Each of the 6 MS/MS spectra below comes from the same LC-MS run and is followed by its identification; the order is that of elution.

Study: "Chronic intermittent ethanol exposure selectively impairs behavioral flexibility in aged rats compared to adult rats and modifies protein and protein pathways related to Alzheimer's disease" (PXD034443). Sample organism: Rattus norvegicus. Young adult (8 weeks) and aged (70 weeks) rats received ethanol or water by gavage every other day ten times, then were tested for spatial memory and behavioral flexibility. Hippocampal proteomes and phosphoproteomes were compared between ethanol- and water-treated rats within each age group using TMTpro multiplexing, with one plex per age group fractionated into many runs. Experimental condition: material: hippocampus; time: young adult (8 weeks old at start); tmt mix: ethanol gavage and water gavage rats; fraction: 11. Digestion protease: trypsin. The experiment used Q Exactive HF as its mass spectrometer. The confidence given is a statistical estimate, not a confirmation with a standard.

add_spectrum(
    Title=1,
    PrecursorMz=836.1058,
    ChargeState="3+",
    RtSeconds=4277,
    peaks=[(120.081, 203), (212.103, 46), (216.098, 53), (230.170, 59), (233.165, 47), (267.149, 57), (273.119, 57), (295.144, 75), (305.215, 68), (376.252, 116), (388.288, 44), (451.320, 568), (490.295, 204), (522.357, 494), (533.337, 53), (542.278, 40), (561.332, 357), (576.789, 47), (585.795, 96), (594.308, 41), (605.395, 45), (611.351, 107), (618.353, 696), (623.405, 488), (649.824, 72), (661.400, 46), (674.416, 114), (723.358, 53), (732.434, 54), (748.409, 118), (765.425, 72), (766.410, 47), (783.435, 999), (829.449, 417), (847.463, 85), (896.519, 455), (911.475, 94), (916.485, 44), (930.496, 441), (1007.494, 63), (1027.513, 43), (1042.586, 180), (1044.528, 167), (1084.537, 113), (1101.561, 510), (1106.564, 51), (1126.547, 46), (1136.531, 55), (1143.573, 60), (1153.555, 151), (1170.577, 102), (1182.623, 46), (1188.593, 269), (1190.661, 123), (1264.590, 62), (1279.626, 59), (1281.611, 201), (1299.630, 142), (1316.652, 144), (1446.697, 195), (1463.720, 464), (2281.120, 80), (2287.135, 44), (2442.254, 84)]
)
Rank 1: [TMTpro]-ANAGPNTNGSQFFIC[Carbamidomethyl]TAK[TMTpro]
Match confidence: 99%
PTMs: a TMTpro tag on the N-terminus, carbamidomethylation on C15 and a TMTpro tag on K18 | Molecular formula: C97[13C]14H174N26[15N]4O33S | Intensity explained: 76%
Annotation:
| m/z | ion |
|---|---|
| 120.081 | imm. F |
| 212.103 | PN internal |
| 216.098 | NT internal |
| 267.149 | FF-CO internal |
| 273.119 | TNG internal |
| 295.144 | FF internal |
| 305.215 | whole tag |
| 376.252 | b1 |
| 451.320 | y1 |
| 490.295 | b2 |
| 522.357 | y2 |
| 533.337 | a3 |
| 561.332 | b3 |
| 605.395 | y3-H2O |
| 618.353 | b4 |
| 623.405 | y3 |
| 765.425 | y4-H2O |
| 766.410 | y4-NH3 |
| 783.435 | y4 |
| 829.449 | b6 |
| 896.519 | y5 |
| 930.496 | b7 |
| 1027.513 | b8-NH3 |
| 1084.537 | b9-NH3 |
| 1101.561 | b9 |
| 1170.577 | b10-H2O |
| 1188.593 | b10 |
| 1190.661 | y7 |
| 1299.630 | b11-NH3 |
| 1316.652 | b11 |
| 1446.697 | b12-NH3 |
| 1463.720 | b12 |

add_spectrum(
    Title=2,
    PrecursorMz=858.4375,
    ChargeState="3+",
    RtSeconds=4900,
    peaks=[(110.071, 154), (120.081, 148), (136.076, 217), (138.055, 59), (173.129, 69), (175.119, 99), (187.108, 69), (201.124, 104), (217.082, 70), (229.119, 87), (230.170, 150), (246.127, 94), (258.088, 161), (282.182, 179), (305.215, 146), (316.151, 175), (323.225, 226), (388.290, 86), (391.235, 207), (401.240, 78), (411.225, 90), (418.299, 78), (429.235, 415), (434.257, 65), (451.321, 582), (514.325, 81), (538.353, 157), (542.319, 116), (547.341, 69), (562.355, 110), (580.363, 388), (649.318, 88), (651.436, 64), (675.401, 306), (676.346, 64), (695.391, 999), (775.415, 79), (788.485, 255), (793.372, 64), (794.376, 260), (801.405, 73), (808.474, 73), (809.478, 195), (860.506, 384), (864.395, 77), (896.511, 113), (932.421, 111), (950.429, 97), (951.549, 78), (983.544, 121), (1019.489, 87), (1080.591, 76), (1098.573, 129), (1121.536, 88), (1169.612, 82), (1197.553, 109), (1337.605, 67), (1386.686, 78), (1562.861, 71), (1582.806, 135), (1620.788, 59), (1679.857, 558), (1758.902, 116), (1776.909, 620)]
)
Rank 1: LSVEIPC[Carbamidomethyl]PPPVSEADSSIDEK[TMTpro]
Match confidence: 90%
PTMs: carbamidomethylation on C7 and a TMTpro tag on K21 | Molecular formula: C105[13C]7H182N24[15N]2O40S | Intensity explained: 36%
Annotation:
| m/z | ion |
|---|---|
| 173.129 | a2 |
| 201.124 | b2 |
| 282.182 | b3-H2O |
| 305.215 | whole tag |
| 316.151 | SVE internal |
| 391.235 | PPPV internal |
| 401.240 | a4 |
| 411.225 | b4-H2O |
| 429.235 | b4 |
| 451.321 | y1 |
| 514.325 | a5 |
| 542.319 | b5 |
| 562.355 | y2-H2O |
| 580.363 | y2 |
| 695.391 | y3 |
| 808.474 | y4 |

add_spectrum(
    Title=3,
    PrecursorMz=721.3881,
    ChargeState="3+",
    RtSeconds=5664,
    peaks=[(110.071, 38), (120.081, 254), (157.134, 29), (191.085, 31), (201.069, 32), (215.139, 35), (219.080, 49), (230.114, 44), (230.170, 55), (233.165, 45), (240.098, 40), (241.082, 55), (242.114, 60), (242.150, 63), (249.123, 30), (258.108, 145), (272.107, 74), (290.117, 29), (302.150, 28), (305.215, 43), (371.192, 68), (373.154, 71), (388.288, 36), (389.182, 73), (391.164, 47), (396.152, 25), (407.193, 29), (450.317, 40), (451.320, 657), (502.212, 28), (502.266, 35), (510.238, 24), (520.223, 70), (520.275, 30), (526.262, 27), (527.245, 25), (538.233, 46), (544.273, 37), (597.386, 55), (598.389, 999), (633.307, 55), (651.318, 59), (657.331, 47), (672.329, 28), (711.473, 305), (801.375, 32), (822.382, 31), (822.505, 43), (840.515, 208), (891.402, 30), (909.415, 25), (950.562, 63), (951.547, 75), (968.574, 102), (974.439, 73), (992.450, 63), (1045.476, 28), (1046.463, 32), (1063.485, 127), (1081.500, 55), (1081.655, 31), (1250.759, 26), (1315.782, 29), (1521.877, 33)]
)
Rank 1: MSATFIGNSTAIQELFK[TMTpro]
Match confidence: 99%
PTMs: a TMTpro tag on K17 | Molecular formula: C91[13C]7H157N21[15N]2O29S | Intensity explained: 79%
Annotation:
| m/z | ion |
|---|---|
| 120.081 | imm. F |
| 191.085 | a2 |
| 201.069 | b2-H2O |
| 219.080 | b2 |
| 230.114 | QE-CO internal |
| 240.098 | QE-H2O internal |
| 242.150 | IQ internal |
| 249.123 | TF internal |
| 258.108 | QE internal |
| 272.107 | b3-H2O |
| 290.117 | b3 |
| 305.215 | whole tag |
| 371.192 | IQE internal |
| 373.154 | b4-H2O |
| 391.164 | b4 |
| 407.193 | SATF internal |
| 451.320 | y1 |
| 510.238 | a5 |
| 520.223 | b5-H2O |
| 538.233 | b5 |
| 598.389 | y2 |
| 633.307 | b6-H2O |
| 651.318 | b6 |
| 711.473 | y3 |
| 822.382 | b8 |
| 822.505 | y4-H2O |
| 840.515 | y4 |
| 891.402 | b9-H2O |
| 909.415 | b9 |
| 950.562 | y5-H2O |
| 951.547 | y5-NH3 |
| 968.574 | y5 |
| 992.450 | b10-H2O |
| 1063.485 | b11-H2O |
| 1081.500 | b11 |
| 1081.655 | y6 |

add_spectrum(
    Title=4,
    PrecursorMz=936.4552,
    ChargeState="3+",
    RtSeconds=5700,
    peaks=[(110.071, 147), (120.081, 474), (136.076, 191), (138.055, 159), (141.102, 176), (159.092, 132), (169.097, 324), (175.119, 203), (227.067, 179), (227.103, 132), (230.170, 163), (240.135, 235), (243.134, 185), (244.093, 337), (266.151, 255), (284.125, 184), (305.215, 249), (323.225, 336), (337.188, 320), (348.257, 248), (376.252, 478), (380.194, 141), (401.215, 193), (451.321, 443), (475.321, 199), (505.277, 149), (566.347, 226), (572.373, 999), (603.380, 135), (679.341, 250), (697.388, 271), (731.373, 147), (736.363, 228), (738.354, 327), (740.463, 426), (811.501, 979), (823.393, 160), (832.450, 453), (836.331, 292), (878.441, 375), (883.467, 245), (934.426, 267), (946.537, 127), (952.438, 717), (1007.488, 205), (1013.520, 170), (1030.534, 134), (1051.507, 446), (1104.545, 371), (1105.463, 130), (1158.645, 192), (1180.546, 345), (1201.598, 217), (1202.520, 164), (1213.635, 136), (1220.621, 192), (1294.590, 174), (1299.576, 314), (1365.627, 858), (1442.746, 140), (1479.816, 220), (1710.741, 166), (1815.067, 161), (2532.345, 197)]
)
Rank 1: [TMTpro]-DC[Carbamidomethyl]VGSEVENAC[Carbamidomethyl]ANPAAGTVILLEN
Match confidence: 90%
PTMs: a TMTpro tag on the N-terminus, carbamidomethylation on C2 and carbamidomethylation on C11 | Molecular formula: C110[13C]7H192N30[15N]2O43S2 | Intensity explained: 25%
Annotation:
| m/z | ion |
|---|---|
| 240.135 | PAA internal |
| 244.093 | y2-H2O |
| 305.215 | whole tag |
| 679.341 | b3 |
| 736.363 | b4 |
| 823.393 | b5 |
| 934.426 | b6-H2O |
| 952.438 | b6 |
| 1051.507 | b7 |
| 1180.546 | b8 |
| 1294.590 | b9 |
| 1365.627 | b10 |
| 1710.741 | b13 |

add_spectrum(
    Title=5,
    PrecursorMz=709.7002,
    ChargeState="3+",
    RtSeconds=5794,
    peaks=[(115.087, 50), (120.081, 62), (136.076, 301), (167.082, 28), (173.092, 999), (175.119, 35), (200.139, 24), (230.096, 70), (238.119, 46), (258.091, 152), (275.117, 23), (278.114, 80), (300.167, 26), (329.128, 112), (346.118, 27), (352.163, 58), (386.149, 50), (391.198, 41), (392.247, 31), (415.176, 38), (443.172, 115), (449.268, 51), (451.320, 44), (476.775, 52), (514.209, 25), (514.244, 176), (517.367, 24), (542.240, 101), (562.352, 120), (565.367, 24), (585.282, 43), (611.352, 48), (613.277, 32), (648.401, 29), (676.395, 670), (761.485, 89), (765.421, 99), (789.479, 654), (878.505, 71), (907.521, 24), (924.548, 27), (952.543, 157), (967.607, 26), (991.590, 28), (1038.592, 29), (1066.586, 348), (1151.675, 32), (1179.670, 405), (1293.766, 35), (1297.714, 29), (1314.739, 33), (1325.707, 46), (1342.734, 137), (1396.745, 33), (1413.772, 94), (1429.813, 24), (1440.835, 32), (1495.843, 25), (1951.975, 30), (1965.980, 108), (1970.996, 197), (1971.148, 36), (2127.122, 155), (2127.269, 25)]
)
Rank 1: [TMTpro]-SGLNIYNLYAPC[Carbamidomethyl]AGGVPG
Match confidence: 99%
PTMs: a TMTpro tag on the N-terminus and carbamidomethylation on C12 | Molecular formula: C89[13C]7H148N22[15N]2O28S | Intensity explained: 74%
Annotation:
| m/z | ion |
|---|---|
| 136.076 | imm. Y |
| 173.092 | y2 |
| 230.096 | PC[Carbamidomethyl]-CO internal |
| 258.091 | PC[Carbamidomethyl] internal |
| 278.114 | YN internal |
| 329.128 | APC[Carbamidomethyl] internal |
| 346.118 | C[Carbamidomethyl]AGG internal |
| 386.149 | PC[Carbamidomethyl]AG internal |
| 391.198 | NIY internal |
| 392.247 | b1 |
| 443.172 | PC[Carbamidomethyl]AGG internal |
| 449.268 | b2 |
| 542.240 | PC[Carbamidomethyl]AGGV internal |
| 562.352 | b3 |
| 648.401 | a4 |
| 676.395 | b4 |
| 761.485 | a5 |
| 789.479 | b5 |
| 924.548 | a6 |
| 952.543 | b6 |
| 1038.592 | a7 |
| 1066.586 | b7 |
| 1151.675 | a8 |
| 1179.670 | b8 |
| 1314.739 | a9 |
| 1325.707 | b9-NH3 |
| 1342.734 | b9 |
| 1396.745 | b10-NH3 |
| 1413.772 | b10 |

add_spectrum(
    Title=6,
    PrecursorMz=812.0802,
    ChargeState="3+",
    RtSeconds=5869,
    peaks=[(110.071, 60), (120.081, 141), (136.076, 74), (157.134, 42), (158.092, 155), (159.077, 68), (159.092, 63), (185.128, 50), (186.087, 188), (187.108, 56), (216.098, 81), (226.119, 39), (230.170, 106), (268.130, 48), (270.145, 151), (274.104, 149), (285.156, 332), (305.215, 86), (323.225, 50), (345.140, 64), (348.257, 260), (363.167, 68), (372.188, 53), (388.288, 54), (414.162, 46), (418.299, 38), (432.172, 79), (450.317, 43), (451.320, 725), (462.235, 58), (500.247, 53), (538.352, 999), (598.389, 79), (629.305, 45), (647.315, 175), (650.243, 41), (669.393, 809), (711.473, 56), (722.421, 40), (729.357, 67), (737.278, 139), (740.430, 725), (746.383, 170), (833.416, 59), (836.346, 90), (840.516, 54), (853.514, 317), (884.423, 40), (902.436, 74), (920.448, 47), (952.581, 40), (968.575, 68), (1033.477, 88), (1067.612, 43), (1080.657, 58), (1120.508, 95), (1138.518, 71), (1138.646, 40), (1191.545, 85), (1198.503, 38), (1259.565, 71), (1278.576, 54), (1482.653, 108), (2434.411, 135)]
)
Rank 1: NAVSQFVSSMSASADVLAMSK[TMTpro]
Match confidence: 99%
PTMs: a TMTpro tag on K21 | Molecular formula: C97[13C]7H173N25[15N]2O35S2 | Intensity explained: 77%
Annotation:
| m/z | ion |
|---|---|
| 120.081 | imm. F |
| 157.134 | LA-CO internal |
| 158.092 | a2 |
| 159.077 | SA internal |
| 185.128 | LA internal |
| 186.087 | b2 |
| 187.108 | VS internal |
| 216.098 | SQ internal |
| 268.130 | b3-NH3 |
| 274.104 | SAD internal |
| 285.156 | b3 |
| 305.215 | whole tag |
| 345.140 | ASAD internal |
| 363.167 | SQF internal |
| 372.188 | b4 |
| 451.320 | y1 |
| 462.235 | VSQF internal |
| 500.247 | b5 |
| 538.352 | y2 |
| 629.305 | b6-H2O |
| 647.315 | b6 |
| 669.393 | y3 |
| 722.421 | y4-H2O |
| 729.357 | b7-NH3 |
| 740.430 | y4 |
| 746.383 | b7 |
| 833.416 | b8 |
| 853.514 | y5 |
| 902.436 | b9-H2O |
| 920.448 | b9 |
| 952.581 | y6 |
| 1033.477 | b10-H2O |
| 1067.612 | y7 |
| 1120.508 | b11-H2O |
| 1138.518 | b11 |
| 1138.646 | y8 |
| 1191.545 | b12-H2O |
| 1278.576 | b13-H2O |
| 1482.653 | b15 |